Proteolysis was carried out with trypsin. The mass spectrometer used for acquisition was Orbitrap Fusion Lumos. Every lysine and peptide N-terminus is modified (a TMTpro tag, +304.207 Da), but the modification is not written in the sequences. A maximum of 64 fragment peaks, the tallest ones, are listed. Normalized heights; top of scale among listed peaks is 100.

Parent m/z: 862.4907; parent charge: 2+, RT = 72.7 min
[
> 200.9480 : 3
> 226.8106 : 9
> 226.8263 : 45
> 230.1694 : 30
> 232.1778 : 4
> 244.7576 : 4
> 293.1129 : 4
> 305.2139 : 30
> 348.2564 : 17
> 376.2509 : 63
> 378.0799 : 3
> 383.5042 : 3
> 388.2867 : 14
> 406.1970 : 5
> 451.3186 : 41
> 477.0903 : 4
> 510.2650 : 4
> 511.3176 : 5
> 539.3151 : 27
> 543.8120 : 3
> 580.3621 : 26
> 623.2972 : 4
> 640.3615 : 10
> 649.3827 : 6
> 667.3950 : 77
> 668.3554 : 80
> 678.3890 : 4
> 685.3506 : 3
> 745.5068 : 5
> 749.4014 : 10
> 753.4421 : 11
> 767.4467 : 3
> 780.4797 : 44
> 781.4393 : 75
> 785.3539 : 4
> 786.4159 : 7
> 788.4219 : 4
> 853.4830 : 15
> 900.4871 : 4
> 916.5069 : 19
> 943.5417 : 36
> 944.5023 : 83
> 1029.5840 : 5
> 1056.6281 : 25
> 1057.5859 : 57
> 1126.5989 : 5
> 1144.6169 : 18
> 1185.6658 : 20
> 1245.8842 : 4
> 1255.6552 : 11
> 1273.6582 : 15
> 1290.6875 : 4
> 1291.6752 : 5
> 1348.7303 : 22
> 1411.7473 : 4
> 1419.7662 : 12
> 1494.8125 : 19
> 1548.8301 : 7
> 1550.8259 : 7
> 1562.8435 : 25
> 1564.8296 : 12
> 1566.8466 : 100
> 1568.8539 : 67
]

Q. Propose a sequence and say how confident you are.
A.
#1 AYELYLSEK (99%)

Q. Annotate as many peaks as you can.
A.
- 451.3186: y1
- 580.3621: y2
- 667.3950: y3
- 780.4797: y4
- 943.5417: y5
- 1056.6281: y6
- 1185.6658: y7
- 1348.7303: y8
- 376.2509: b1
- 539.3151: b2
- 668.3554: b3
- 781.4393: b4
- 944.5023: b5
- 1057.5859: b6
- 1144.6169: b7
- 1273.6582: b8
- 649.3827: y3-H2O
- 1126.5989: b7-H2O
- 1255.6552: b8-H2O
- 348.2564: a1
- 511.3176: a2
- 640.3615: a3
- 753.4421: a4
- 916.5069: a5
- 853.4830: precursor-H2O++
- 293.1129: YE internal
- 406.1970: YEL internal
- 305.2139: intact tag

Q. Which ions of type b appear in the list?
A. b1, b2, b3, b4, b5, b6, b7 and b8.

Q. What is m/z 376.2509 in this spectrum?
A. At m/z 376.2509: b1, corresponding to the first residue (A), charge 1+.